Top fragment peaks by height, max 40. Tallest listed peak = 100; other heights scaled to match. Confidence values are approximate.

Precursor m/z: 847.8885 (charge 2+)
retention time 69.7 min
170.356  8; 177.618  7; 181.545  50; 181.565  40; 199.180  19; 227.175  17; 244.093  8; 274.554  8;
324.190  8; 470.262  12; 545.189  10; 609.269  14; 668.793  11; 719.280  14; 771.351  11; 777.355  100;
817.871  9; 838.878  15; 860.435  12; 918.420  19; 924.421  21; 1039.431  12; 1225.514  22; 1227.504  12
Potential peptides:
1. ILDQGEDFPASEM[Oxidation]AR: 0.90
PTMs: oxidation on M13
Elemental formula: C71H111N19O27S
Theoretical neutral mass: 1693.7618 Da
Precursor error: +0.4 ppm
Share of listed intensity explained: 58%
Backbone bonds with an ion: 5 of 14
Protein match: Endoplasmic reticulum resident protein 29 (Erp29, P57759)
Location: 211-225
Order taken from the database: D3-Q4, G5-D7, P9-A10, S11-R15
Ion assignments:
m/z 199.180: a2
m/z 227.175: b2
m/z 244.093: int DQ
m/z 324.190: b3-H2O
m/z 470.262: b4
m/z 609.269: y5
m/z 771.351: b7
m/z 777.355: y7
m/z 838.878: precursor-H2O++
m/z 918.420: b8
m/z 924.421: y8
m/z 1225.514: y11

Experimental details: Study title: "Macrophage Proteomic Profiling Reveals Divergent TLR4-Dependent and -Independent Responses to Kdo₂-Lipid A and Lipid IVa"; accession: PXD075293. In terms of species, the sample is from Mus musculus. Immortalized mouse bone-marrow-derived macrophages were stimulated with hexa-acylated Kdo2-lipid A or tetra-acylated lipid IVa extracellularly, by transfection, or by Pam3CSK4 priming followed by transfection (non-canonical inflammasome stimulation), and profiled by label-free proteomics. These runs are a pilot comparing acyloxyacyl hydrolase (AOAH) knockout and wild-type macrophages under double stimulation with Kdo2-lipid A. Sample details: strain: immortalized bone-marrow-derived macrophages (iBMDM); material: cells; genotype: AOAH knockout; treatment: Pam3CSK4 priming then transfected Kdo2-lipid A (double stimulation); time: 6 h priming then 24 h transfection. Digest: trypsin. The measurements used LTQ Orbitrap Elite as the mass spectrometer and HCD for fragmentation.